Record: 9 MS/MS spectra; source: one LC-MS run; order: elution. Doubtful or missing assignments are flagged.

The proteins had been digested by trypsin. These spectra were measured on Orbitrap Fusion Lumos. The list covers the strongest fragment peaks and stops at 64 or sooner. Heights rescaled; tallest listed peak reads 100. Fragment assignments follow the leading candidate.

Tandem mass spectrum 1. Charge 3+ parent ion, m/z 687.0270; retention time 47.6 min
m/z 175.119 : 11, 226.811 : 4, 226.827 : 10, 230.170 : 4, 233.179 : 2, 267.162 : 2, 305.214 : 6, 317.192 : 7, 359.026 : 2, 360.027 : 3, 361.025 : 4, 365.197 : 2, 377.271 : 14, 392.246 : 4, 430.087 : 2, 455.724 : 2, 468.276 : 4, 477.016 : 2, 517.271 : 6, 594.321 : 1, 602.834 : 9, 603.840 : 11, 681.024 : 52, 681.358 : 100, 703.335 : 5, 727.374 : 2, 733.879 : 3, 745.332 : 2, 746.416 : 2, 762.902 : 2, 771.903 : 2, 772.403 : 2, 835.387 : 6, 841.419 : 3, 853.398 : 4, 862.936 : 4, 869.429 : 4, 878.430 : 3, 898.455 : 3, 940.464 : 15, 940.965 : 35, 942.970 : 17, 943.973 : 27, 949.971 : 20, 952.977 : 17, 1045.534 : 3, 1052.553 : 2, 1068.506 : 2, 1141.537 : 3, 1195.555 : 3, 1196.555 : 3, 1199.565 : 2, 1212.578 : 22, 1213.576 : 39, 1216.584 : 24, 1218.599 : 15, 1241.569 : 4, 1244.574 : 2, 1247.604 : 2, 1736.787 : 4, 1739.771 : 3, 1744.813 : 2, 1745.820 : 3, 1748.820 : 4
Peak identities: 681.358 [prec-H2O+++ iso1] | 681.024 [prec-H2O+++] | 175.119 [y1] | 603.840 [y9++] | 317.192 [y3] | 835.387 [b5-H2O] | 517.271 [y5] | 305.214 [tag ion] | 703.335 [y7] | 853.398 [b5] | 392.246 [b1] | 862.936 [b11-H2O++] | 898.455 [b12-H2O++] | 772.403 [b9++ iso1] | 762.902 [b9-H2O++] | 771.903 [b9++] | 594.321 [b2]
Plausible peptides:
  [TMTpro]-SW[Oxidation]GSDAK[TMTpro]GEAEAAR (prob. 0.70)

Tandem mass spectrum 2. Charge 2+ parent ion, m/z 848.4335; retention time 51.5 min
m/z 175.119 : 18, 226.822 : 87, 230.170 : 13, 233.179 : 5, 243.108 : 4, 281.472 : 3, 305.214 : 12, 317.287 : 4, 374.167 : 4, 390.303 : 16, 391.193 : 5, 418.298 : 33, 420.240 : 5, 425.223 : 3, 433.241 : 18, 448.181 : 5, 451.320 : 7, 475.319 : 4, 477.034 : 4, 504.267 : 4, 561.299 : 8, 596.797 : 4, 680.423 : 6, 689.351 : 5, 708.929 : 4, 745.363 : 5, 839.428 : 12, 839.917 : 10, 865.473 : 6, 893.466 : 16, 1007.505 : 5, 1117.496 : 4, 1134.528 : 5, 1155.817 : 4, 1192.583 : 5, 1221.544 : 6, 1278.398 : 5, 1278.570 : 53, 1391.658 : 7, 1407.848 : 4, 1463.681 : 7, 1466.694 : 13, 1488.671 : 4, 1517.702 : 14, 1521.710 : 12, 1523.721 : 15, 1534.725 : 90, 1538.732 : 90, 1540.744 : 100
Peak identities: 1278.570 [y12] | 418.298 [b1] | 175.119 [y1] | 893.466 [b6] | 390.303 [a1] | 839.428 [prec-H2O++] | 305.214 [tag ion] | 839.917 [prec-NH3++] | 561.299 [y5] | 1221.544 [y11] | 865.473 [a6] | 689.351 [y6] | 1134.528 [y10] | 1192.583 [b9] | 391.193 [y3] | 1007.505 [b7] | 475.319 [b2] | 374.167 [y3-NH3] | 1117.496 [y10-NH3]
Plausible peptides:
  [TMTpro]-IGSD[Dehydrated]AYNQGLSER (prob. 0.85)

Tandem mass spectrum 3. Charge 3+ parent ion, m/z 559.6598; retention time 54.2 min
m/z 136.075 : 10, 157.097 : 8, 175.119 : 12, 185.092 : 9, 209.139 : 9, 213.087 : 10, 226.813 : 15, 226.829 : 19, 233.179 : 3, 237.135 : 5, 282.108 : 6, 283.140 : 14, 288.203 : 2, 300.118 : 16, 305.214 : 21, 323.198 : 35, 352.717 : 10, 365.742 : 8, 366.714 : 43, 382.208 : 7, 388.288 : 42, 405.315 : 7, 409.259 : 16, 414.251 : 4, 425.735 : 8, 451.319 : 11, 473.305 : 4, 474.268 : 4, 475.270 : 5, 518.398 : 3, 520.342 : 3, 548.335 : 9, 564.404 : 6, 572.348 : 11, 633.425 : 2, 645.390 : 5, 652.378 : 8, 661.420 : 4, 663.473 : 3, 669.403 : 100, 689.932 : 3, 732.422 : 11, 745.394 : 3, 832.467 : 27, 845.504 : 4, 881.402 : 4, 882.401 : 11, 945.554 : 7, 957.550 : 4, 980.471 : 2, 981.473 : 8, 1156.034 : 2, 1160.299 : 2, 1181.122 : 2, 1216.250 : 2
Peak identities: 669.403 [y6] | 366.714 [b4++] | 832.467 [y7] | 305.214 [tag ion] | 300.118 [b3] | 283.140 [internal PGQ] | 175.119 [y1] | 572.348 [y5] | 732.422 [b4] | 136.075 [immonium Y] | 213.087 [internal PD] | 185.092 [b2] | 548.335 [internal DK[TMTpro]] | 157.097 [a2] | 652.378 [y6-NH3] | 945.554 [y8] | 382.208 [internal PGQV] | 282.108 [b3-H2O] | 645.390 [internal PDK[TMTpro]] | 414.251 [b5-H2O++] | 845.504 [b5] | 661.420 [internal DK[TMTpro]I] | 520.342 [internal DK[TMTpro]-CO] | 288.203 [y2]
Plausible peptides:
  SPDK[TMTpro]IYPGQVLR (prob. 0.99)

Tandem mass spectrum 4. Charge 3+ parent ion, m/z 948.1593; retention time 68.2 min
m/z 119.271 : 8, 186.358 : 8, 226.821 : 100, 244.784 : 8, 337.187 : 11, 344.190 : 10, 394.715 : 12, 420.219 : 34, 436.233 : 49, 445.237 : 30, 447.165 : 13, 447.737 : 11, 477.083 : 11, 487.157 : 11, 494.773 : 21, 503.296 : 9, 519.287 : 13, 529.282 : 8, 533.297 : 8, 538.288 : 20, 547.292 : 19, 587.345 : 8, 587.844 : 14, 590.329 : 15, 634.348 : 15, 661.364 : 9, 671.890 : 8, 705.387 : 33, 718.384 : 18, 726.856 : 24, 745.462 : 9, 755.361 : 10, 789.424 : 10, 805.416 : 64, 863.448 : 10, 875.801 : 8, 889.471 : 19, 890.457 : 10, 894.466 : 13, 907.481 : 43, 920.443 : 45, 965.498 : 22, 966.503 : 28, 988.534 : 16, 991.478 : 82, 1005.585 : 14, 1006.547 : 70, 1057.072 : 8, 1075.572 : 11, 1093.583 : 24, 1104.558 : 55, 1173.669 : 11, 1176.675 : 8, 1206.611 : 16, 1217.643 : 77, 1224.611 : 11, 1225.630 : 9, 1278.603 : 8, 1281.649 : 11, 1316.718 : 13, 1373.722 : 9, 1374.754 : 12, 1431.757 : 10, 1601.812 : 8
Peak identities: 991.478 [y11] | 1217.643 [y13] | 1006.547 [b8] | 805.416 [y9] | 1104.558 [y12] | 920.443 [y10] | 907.481 [b7] | 420.219 [y4] | 705.387 [b5] | 1093.583 [b9] | 889.471 [b7-H2O] | 718.384 [y8] | 988.534 [b8-H2O] | 634.348 [b4] | 590.329 [y6] | 1316.718 [y14] | 519.287 [y5] | 1075.572 [b9-H2O] | 890.457 [b7-NH3] | 661.364 [y7] | 1373.722 [y15] | 1601.812 [y18] | 533.297 [b3]
Plausible peptides:
  [TMTpro]-NGGTATTVSM[Oxidation]GNGGVLLADSGAAVSGTR with an M+1 precursor (prob. 0.80)
  [TMTpro]-NGGTATTVSM[Oxidation]GN[Deamidated]GGVLLADSGAAVSGTR (prob. 0.05)
The 1 Da shift has two readings: isotope or deamidation.

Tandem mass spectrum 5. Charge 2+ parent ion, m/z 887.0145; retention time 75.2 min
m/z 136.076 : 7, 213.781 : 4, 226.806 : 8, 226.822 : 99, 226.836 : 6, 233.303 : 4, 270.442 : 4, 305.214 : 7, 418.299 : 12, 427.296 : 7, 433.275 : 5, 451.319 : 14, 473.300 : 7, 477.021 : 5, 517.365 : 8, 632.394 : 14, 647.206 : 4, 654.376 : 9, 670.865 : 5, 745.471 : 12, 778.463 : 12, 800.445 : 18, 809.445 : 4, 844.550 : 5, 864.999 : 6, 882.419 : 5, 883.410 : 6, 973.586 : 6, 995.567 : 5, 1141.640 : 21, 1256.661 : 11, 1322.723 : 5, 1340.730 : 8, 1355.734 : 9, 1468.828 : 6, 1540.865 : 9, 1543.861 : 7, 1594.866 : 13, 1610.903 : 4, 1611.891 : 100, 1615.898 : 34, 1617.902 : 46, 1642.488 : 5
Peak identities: 1141.640 [y7] | 800.445 [y4] | 632.394 [b3] | 451.319 [y1] | 418.299 [b1] | 745.471 [b4] | 1256.661 [y8] | 1355.734 [y9] | 517.365 [b2] | 305.214 [tag ion] | 973.586 [b6] | 844.550 [b5] | 1322.723 [b9]
Plausible peptides:
  [TMTpro]-LVDIVEPTEK[TMTpro] plus a sodium ion in place of a proton (+21.982 Da), site not determined (prob. 0.90)

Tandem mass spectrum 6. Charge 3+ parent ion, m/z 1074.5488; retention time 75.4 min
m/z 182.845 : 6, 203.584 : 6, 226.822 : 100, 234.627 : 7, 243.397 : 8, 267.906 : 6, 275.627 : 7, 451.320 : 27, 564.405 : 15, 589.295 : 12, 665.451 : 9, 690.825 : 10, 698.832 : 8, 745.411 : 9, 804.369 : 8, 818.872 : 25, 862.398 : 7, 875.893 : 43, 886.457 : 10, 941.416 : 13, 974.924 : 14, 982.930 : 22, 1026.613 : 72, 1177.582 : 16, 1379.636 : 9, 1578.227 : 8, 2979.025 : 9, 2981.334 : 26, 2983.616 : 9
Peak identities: 1026.613 [y6] | 875.893 [b13++] | 451.320 [y1] | 818.872 [b12++] | 982.930 [b15-H2O++] | 1177.582 [b8] | 564.405 [y2] | 941.416 [b14++] | 589.295 [b8++] | 886.457 [b5] | 665.451 [y3] | 1379.636 [b10]
Plausible peptides:
  [TMTpro]-LSHEDGYASDQENMTLVPTYTLK[TMTpro] with an M+1 precursor (prob. 0.90)

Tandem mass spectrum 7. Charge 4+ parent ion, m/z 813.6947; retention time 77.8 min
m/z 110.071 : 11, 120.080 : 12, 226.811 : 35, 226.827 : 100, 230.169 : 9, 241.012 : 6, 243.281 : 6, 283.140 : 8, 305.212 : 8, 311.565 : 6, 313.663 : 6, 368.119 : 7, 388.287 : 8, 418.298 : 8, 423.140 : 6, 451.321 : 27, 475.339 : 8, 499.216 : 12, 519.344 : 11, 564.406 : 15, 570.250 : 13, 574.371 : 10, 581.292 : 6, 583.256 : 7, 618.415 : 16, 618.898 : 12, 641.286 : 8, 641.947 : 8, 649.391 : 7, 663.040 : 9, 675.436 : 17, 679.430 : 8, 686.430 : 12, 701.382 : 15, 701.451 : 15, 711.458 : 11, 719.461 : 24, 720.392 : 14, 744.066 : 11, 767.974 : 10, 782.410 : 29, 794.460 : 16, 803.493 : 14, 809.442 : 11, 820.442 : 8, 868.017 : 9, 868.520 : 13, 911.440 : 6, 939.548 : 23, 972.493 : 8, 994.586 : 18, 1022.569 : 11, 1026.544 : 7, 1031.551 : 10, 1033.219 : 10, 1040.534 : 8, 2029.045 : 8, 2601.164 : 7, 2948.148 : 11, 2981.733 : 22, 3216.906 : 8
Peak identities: 782.410 [b17+++] | 451.321 [y1] | 675.436 [b7++] | 794.460 [y4] | 564.406 [y2] | 701.382 [b14+++] | 803.493 [b10++] | 720.392 [b15+++] | 868.520 [b11++ iso1] | 618.898 [b6++] | 1022.569 [y6] | 809.442 [prec-NH3++++] | 110.071 [immonium H] | 744.066 [b16+++] | 574.371 [b5-H2O++] | 767.974 [b9++] | 868.017 [b11++] | 663.040 [b13+++] | 475.339 [b3++] | 305.212 [tag ion] | 679.430 [y3] | 368.119 [internal HN[Deamidated]D]
Plausible peptides:
  [TMTpro]-K[TMTpro]VLESAIANAEHN[Deamidated]DGADIDDLK[TMTpro] (prob. 0.90)

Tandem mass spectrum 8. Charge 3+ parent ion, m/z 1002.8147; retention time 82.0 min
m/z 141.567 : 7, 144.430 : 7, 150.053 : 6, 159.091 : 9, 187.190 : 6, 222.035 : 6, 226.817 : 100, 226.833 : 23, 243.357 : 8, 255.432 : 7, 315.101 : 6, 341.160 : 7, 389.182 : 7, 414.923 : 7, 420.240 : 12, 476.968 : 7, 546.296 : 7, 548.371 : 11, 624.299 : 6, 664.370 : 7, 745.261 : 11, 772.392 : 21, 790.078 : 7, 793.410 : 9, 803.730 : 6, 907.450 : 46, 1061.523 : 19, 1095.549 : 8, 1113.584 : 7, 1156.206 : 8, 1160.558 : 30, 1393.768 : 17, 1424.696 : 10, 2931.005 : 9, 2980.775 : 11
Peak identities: 907.450 [b5] | 1160.558 [y10] | 772.392 [y7] | 1061.523 [b7] | 420.240 [b1] | 1424.696 [y12] | 159.091 [immonium W] | 793.410 [b4] | 389.182 [internal PYQ] | 341.160 [internal PGW] | 546.296 [y5] | 664.370 [b3]
Plausible peptides:
  [TMTpro]-N[Deamidated]MLENPGWYTAYTPYQPEVSQGR (prob. 0.90)

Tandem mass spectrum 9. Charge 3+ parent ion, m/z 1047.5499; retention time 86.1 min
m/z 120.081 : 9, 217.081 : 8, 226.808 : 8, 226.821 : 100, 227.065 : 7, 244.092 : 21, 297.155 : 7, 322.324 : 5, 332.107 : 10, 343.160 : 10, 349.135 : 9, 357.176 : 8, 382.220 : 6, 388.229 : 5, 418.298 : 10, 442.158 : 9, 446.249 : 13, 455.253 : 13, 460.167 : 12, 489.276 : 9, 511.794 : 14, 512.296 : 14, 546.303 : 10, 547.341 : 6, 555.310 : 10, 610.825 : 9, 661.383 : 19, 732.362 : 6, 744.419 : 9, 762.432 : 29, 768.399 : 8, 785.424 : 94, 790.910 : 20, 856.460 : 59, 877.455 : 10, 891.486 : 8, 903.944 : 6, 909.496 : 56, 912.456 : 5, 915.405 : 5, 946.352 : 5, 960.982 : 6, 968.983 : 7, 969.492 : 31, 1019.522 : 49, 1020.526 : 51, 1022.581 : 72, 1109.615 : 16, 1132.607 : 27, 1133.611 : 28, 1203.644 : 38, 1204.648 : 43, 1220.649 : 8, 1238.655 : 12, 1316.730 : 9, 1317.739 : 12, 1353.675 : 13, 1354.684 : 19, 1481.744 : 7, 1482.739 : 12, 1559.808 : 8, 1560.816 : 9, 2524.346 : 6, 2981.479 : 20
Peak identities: 785.424 [y7] | 1022.581 [b6] | 856.460 [y8] | 909.496 [b5] | 1020.526 [y9 iso1] | 1019.522 [y9] | 1204.648 [y11 iso1] | 1203.644 [y11] | 762.432 [b4] | 1133.611 [y10 iso1] | 1132.607 [y10] | 244.092 [internal EN] | 1354.684 [b9 iso1] | 661.383 [b3] | 1109.615 [b7] | 1353.675 [b9] | 1238.655 [b8] | 460.167 [internal SEDQ] | 1482.739 [b10 iso1] | 1317.739 [y12 iso1] | 343.160 [internal DQV] | 332.107 [internal SED] | 418.298 [b1] | 489.276 [y4] | 120.081 [immonium F] | 744.419 [b4-H2O] | 1316.730 [y12] | 1560.816 [y14 iso1] | 891.486 [b5-H2O] | 357.176 [internal DQL] | 768.399 [y7-NH3] | 217.081 [internal SE] | 1559.808 [y14] | 1220.649 [b8-H2O] | 1481.744 [b10] | 297.155 [internal APQ] | 547.341 [b2] | 388.229 [y3]
Plausible peptides:
  [TMTpro]-IENTFLSEDQVDQLALYAPQATVNR with an M+1 precursor (prob. 0.99)